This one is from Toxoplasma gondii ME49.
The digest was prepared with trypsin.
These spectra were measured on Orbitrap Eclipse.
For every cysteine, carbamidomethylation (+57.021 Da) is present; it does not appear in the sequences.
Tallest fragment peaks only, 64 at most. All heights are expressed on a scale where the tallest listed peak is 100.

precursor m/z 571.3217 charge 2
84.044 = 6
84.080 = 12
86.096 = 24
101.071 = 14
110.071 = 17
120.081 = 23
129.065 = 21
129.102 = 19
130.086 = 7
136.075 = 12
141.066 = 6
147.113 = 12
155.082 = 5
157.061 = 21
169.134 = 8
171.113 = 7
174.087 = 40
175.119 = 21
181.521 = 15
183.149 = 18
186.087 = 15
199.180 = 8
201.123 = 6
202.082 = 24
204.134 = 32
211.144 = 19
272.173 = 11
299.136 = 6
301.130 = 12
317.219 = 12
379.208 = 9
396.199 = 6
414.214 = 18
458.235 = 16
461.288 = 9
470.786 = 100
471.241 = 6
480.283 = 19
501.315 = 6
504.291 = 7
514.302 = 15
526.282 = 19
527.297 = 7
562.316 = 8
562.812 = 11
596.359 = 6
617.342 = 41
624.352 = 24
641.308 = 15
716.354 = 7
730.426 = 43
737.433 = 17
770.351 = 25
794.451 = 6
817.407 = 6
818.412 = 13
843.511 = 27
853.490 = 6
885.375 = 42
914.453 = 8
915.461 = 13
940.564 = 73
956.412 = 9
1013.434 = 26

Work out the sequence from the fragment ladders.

The neutral mass of the precursor (m/z 571.3217, 2+) is 1140.629 Da.

The y ladder begins at 19.018 (water plus a proton) and is read from the C-terminus:
y1 147.113: +128.095 = K
y2 204.134: +57.021 = G
y3 317.219: +113.085 = L/I
y4 480.283: +163.064 = Y
y5 617.342: +137.059 = H
y6 730.426: +113.084 = L/I
y7 843.511: +113.085 = L/I
y8 940.564: +97.053 = P
Delta mass, final y ion to intact peptide (MH+): 201.07 = a gap, perhaps N + S

b ions in order from the N-terminus, measured from a proton (1.007):
b2 202.082: +201.075 = a gap, perhaps N + S
b3 299.136: +97.054 = P

Result: [201.075 Da]PLLHYLGK, incomplete where a mass is shown. L stands for leucine or isoleucine, which have the same mass.

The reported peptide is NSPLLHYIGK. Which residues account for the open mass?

NS weighs 201.075, for the gap of 201.075.
Total: 1140.629 Da calculated, 1140.629 Da from the precursor.

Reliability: firm, 99%
Annotated peaks:
imm K-NH3: 84.080
imm L/I: 86.096
imm H: 110.071
y1-H2O: 129.102
y1-NH3: 130.086
imm Y: 136.075
y1: 147.113
int. IG: 171.113
a2: 174.087
int. PL-CO: 183.149
b2: 202.082
y2: 204.134
int. PL: 211.144
b3: 299.136
int. HY: 301.130
y3: 317.219
int. LHY: 414.214
int. PLLH: 461.288
y8^2+: 470.786
y4: 480.283
y9^2+: 514.302
int. LLHY: 527.297
precursor-H2O^2+: 562.316
precursor-NH3^2+: 562.812
y5: 617.342
int. PLLHY: 624.352
y6: 730.426
int. PLLHYI: 737.433
y7: 843.511
y8: 940.564
Likely co-fragmented peptide: GAGADEDFGFR, charge 2, m/z 571.25; its peaks: b2 129.065, y1 175.119, b3 186.087, y3 379.208, y4 526.282, y5 641.308, y6 770.351, y7 885.375, y8 956.412, y9 1013.434